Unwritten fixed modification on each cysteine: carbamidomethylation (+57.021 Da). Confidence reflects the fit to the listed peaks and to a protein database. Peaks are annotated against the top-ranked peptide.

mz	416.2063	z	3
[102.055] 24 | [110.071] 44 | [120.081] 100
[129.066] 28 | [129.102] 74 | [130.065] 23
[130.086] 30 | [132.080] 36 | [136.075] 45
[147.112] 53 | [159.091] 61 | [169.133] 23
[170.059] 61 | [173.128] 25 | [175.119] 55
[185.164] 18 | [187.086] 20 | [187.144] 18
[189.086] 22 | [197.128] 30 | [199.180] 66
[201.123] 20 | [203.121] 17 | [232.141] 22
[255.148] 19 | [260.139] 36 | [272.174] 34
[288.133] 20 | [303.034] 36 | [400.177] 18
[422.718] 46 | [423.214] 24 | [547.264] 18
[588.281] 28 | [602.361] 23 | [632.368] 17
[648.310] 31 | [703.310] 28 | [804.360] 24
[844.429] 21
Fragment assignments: y1 at 175.119 | y4 at 588.281 | y5 at 703.310 | y6 at 804.360 | y3-H2O at 423.214 | a2 at 199.180 | immonium E at 102.055 | immonium H at 110.071 | immonium F at 120.081
Best hit: LIDTTDFEHR
Certainty: 0.90
Calculated mass: 1245.5990 Da | Mass error: -1.5 ppm | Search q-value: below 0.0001 | Protein's organism: Nasonia vitripennis | Precursor neutral mass: 1245.597 Da | Stretches of unproven order: L1-T4, F7-H9

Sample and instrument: The origin of the sample is Nasonia vitripennis. The peptides result from digestion with trypsin. Acquisition was done on Q Exactive HF.